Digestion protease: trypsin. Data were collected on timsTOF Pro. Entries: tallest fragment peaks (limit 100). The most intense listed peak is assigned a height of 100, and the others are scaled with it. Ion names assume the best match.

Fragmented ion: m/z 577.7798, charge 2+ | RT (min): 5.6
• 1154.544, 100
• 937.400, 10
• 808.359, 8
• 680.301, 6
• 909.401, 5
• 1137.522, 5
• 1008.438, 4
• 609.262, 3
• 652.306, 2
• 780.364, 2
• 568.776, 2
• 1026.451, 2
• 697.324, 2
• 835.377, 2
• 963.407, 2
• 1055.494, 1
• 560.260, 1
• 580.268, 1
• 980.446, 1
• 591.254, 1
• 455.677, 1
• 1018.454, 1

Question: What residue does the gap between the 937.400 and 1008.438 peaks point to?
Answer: The residue matching the gap of 71.038 is alanine (A), residue mass 71.037.

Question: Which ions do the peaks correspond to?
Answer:
- 835.38: y8
- 609.26: b5
- 680.30: b6 +A
- 808.36: b7 +Q
- 937.40: b8 +E
- 1008.44: b9 +A
- 591.25: b5-H2O
- 652.31: a6
- 780.36: a7
- 909.40: a8
- 980.45: a9
- 1154.54: precursor

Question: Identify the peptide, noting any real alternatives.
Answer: YRDSSAQEAK (prob. 99%)

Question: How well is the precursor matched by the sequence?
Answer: The calculated m/z is 577.7755, so the error is +7.5 ppm.

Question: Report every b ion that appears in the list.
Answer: b5, b6, b7, b8 and b9.

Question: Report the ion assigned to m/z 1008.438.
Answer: Peak at m/z 1008.438, assigned b9: the first 9 residues (YRDSSAQEA), charge 1+.

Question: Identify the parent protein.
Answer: Capping protein inhibiting regulator of actin like (Cracdl, E9Q3M9), residues 903 to 912.